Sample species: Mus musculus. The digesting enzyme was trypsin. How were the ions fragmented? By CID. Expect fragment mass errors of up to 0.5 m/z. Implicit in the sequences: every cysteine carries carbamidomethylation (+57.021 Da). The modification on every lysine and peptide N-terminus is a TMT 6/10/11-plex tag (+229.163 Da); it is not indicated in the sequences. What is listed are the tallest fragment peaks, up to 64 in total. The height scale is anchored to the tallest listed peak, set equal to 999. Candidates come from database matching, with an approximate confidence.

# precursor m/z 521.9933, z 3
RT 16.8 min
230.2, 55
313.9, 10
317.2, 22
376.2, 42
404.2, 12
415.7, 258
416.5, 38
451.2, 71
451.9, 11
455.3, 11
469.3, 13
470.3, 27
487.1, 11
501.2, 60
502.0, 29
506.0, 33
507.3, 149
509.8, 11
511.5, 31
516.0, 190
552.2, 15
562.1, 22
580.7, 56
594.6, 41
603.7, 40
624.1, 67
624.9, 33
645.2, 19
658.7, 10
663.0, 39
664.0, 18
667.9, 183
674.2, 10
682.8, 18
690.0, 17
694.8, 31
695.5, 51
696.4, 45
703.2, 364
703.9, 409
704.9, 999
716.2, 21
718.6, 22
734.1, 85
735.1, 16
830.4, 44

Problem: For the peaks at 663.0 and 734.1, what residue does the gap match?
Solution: With a residue mass of 71.0, alanine (A) matches the gap of 71.1.

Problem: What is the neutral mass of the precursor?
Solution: 1562.958 Da, where the mass equals 3 times (m/z − 1.00728).

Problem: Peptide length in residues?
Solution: Residue count: 9.

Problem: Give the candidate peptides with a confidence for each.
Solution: SSGTTAPKK
How sure: near certain, 99%

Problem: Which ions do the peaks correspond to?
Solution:
y3 830.4
y3 2+ 415.7
y4 2+ 451.2
y7 2+ 580.7
y8 2+ 624.1
b1 317.2
b4 562.1
b5 663.0
b6 734.1
b8 2+ 594.6
precursor-H2O 3+ 516.0
b5 M+1 664.0
b6 M+1 735.1

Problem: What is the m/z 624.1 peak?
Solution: That peak, m/z 624.1, is y8 2+: the last 8 residues (SGTTAPKK), charge 2+.

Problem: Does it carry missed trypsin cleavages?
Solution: 1 altogether: after K8.